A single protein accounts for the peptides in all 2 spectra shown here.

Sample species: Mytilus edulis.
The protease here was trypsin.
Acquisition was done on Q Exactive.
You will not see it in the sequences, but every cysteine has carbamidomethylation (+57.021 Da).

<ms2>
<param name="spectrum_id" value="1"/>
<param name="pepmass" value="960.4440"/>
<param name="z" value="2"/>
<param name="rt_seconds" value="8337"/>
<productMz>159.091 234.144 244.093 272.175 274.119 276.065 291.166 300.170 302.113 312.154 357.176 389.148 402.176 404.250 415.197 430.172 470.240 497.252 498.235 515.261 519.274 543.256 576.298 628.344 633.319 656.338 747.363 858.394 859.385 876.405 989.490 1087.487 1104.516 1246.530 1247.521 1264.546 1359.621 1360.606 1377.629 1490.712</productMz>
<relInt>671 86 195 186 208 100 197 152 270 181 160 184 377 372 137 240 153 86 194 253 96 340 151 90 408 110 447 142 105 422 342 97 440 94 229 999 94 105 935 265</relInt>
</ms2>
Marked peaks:
234.14: y2 +SK
291.17: y3 +G
404.25: y4 +L
519.27: y5 +D
576.30: y6 +G
633.32: y7 +G
747.36: y8 +N
876.41: y9 +E
989.49: y10 +I
1104.52: y11 +D
1264.55: y12 +C
1377.63: y13 +L
1490.71: y14 +L
244.09: b3 +GAD
430.17: b4 +W
543.26: b5 +L
656.34: b6 +L
858.39: y9-H2O
859.39: y9-NH3
1087.49: y11-NH3
1246.53: y12-H2O
1247.52: y12-NH3
1359.62: y13-H2O
1360.61: y13-NH3
402.18: a4
515.26: a5
628.34: a6
272.18: int(WL-CO)
274.12: int(DW-CO)
276.07: int(CD)
300.17: int(WL)
302.11: int(DW)
357.18: int(IEN)
389.15: int(LCD)
415.20: int(DWL)
159.09: imm. W
Best match: GADWLLCDIENGGDLGSK (very high)

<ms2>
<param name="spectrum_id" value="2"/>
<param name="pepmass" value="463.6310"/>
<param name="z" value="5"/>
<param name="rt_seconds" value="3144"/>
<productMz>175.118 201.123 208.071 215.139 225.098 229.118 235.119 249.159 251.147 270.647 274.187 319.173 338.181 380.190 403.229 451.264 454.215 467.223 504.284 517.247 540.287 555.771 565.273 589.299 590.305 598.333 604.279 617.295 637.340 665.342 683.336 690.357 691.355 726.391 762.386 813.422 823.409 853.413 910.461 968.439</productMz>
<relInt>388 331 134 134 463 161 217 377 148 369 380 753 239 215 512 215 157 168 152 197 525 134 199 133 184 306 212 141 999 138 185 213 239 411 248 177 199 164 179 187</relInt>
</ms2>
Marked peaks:
175.12: y1 +R
274.19: y2 +V
403.23: y3 +E
540.29: y4 +H
270.65: y4++
637.34: y5 +P
319.17: y5++
853.41: y7 +SE
968.44: y8 +D
225.10: b2 +SH
338.18: b3 +L
467.22: b4 +E
604.28: b5 +H
201.12: int(LD-CO)
229.12: int(LD)
235.12: int(PH)
251.15: int(HL)
380.19: int(HLE)
517.25: int(HLEH)
Best match: SHLEHICKLDIDSEPHEVR (very high)
Probably co-isolated: NSGAFYIR, charge 2, m/z 464.24; its peaks: y3 451.26, y4 598.33, y6 726.39, y7 813.42

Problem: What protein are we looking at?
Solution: Pyruvate kinase (MEDL_53070, A0A8S3U4G4).

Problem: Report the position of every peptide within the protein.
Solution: SHLEHICKLDIDSEPHEVR (151-169), GADWLLCDIENGGDLGSK (311-328).

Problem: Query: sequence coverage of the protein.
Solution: Covered: 37 of 651 residues = 6%.